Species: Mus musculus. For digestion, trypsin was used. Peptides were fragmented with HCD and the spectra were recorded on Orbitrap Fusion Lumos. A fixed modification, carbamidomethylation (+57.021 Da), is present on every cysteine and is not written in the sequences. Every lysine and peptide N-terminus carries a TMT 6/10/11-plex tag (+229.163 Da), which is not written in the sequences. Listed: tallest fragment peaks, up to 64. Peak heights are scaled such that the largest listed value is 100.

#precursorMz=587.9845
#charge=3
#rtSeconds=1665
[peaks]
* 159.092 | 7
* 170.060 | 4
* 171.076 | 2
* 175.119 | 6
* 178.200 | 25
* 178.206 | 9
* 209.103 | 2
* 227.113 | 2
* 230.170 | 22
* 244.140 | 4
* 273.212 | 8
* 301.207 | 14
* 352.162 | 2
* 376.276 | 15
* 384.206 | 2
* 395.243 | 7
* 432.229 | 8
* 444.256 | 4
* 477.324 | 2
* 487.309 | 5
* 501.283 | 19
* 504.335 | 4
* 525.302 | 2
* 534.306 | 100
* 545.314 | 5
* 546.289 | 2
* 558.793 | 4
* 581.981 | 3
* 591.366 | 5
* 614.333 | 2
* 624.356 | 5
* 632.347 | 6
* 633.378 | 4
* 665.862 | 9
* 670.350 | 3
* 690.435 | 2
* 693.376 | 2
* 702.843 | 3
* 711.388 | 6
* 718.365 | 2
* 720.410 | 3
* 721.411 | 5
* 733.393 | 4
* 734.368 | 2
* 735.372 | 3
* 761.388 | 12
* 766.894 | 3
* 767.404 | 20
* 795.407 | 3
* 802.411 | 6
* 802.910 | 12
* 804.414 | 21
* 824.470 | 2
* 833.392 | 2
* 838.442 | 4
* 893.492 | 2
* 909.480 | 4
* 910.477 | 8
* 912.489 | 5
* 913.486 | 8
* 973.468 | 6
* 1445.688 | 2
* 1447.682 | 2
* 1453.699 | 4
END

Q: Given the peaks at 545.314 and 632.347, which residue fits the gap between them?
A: The residue matching the gap of 87.033 is serine (S), residue mass 87.032.

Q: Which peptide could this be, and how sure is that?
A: {"SDISEPDREQK": "99%"}

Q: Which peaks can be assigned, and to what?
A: intact tag = 230.17; y1 = 376.28; y4²⁺ = 395.24; b2 = 432.23; y2-NH3 = 487.31; y6²⁺ = 501.28; y2 = 504.34; b3 = 545.31; parent-H2O³⁺ = 581.98; b4-H2O = 614.33; b4 = 632.35; y3 = 633.38; y9²⁺ = 665.86; a5 = 733.39; b5 = 761.39; b7 = 973.47

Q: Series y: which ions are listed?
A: y1, y2, y3, y4, y6 and y9.